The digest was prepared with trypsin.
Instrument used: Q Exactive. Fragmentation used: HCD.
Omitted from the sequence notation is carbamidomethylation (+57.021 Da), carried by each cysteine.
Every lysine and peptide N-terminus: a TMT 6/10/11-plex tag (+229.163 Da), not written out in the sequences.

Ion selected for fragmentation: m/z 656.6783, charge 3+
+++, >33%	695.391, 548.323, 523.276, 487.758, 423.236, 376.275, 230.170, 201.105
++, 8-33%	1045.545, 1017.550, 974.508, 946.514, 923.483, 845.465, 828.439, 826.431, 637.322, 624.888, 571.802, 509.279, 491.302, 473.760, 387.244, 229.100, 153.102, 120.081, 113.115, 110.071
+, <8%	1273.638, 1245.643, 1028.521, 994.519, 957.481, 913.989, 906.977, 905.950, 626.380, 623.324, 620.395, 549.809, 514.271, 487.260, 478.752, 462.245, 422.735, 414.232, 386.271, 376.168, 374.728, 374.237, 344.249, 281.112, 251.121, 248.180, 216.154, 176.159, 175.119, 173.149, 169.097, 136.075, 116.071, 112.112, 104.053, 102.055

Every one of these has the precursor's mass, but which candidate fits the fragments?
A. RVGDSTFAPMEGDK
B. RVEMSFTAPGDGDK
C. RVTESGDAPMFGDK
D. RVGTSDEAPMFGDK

Best fit: D
Totals of matched b and y ions: 6 for A, 4 for B, 16 for C and 18 for D.

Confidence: 99%
Matched peaks: 102.055 Imm-E; 104.053 Imm-M; 120.081 Imm-F; 169.097 int AP; 201.105 int PM-CO; 229.100 int PM; 230.170 tag ion; 376.168 int PMF; 376.275 y1; 386.271 b1; 414.232 b6-H2O^2; 423.236 b6^2; 462.245 y6^2; 478.752 b7-H2O^2; 487.758 b7^2; 491.302 y2; 514.271 b8-H2O^2; 523.276 b8^2; 548.323 y3; 571.802 b9^2; 626.380 b4-NH3; 637.322 b10^2; 695.391 y4; 826.431 y5; 828.439 b6-NH3; 845.465 b6; 923.483 y6; 946.514 a7; 957.481 b7-NH3; 974.508 b7; 994.519 y7; 1017.550 a8; 1028.521 b8-NH3; 1045.545 b8; 1245.643 a10; 1273.638 b10